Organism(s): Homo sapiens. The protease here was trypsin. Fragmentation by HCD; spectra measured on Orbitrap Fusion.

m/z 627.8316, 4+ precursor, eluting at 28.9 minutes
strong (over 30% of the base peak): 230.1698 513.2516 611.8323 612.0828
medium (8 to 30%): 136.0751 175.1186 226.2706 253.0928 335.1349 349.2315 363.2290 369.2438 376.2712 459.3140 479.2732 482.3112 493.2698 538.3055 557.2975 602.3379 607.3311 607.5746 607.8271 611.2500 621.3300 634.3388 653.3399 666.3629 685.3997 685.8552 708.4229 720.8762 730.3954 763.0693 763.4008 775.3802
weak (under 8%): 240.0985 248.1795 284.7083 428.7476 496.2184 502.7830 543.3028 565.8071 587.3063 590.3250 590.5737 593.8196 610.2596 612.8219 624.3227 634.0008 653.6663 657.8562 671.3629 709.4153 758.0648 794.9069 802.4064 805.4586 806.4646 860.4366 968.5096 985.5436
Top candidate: [+229.1629]-RPLEMEQQQAYRPEM[+15.9949]K[+229.1629]
ID confidence: near certain
Other candidates: none close
PTMs: a TMT 6/10/11-plex tag on the N-terminus, oxidation on M15 and a TMT 6/10/11-plex tag on K16; Chemical formula: C102[13C]8H180N28[15N]2O32S2; Error: -2.3 ppm; Bond coverage: 9 of 15; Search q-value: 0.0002; Protein match: Heterogeneous nuclear ribonucleoprotein U-like protein 1 (HNRNPUL1, Q9BUJ2); Residues the ladder does not order: R1-E4, Q9-A10, P13-M15
Peak identities: immonium Y 136.0751; intact tag 230.1698; b4 2+ 363.2290; y1 376.2712; b5 2+ 428.7476; y2-CH4SO 459.3140; b6 2+ 493.2698; b7 2+ 557.2975; b12 3+ 587.3063; y8-CH4SO 2+ 602.3379; precursor-CH4SO 4+ 611.8323; precursor-CH4SO 4+ isotope 612.0828; b8-NH3 2+ 612.8219; b8 2+ 621.3300; y8 2+ 634.3388; b4-NH3 708.4229; b10 2+ 720.8762; b11 2+ 802.4064; b6-NH3 968.5096; b6 985.5436